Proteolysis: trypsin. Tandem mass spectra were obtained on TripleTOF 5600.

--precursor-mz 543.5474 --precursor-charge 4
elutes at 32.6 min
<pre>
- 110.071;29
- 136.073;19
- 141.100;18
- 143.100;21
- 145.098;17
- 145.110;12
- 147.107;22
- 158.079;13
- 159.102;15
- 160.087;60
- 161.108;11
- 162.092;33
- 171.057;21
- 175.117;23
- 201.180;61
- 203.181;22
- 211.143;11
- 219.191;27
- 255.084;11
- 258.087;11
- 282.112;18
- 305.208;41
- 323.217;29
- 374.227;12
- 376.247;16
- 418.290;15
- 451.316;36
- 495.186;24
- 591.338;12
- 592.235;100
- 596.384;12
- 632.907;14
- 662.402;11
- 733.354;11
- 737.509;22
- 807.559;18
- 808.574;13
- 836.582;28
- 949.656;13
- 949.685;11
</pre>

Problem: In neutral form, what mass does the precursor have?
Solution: A neutral mass of 2170.160 Da follows from (m/z − 1.00728) × 4.

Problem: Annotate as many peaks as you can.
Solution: 175.117 -> y1 +R, 495.186 -> y3 +C[Carbamidomethyl]C[Carbamidomethyl], 592.235 -> y4 +P, 737.509 -> b1 +[iTRAQ8plex]-K[iTRAQ8plex], 836.582 -> b2 +V, 949.656 -> b3 +L, 632.907 -> b6++ +ISD, 808.574 -> a2

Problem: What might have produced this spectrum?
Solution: [iTRAQ8plex]-K[iTRAQ8plex]VLISDSLDPC[Carbamidomethyl]C[Carbamidomethyl]R
P(correct): 0.99

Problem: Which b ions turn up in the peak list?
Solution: b1, b2, b3 and b6.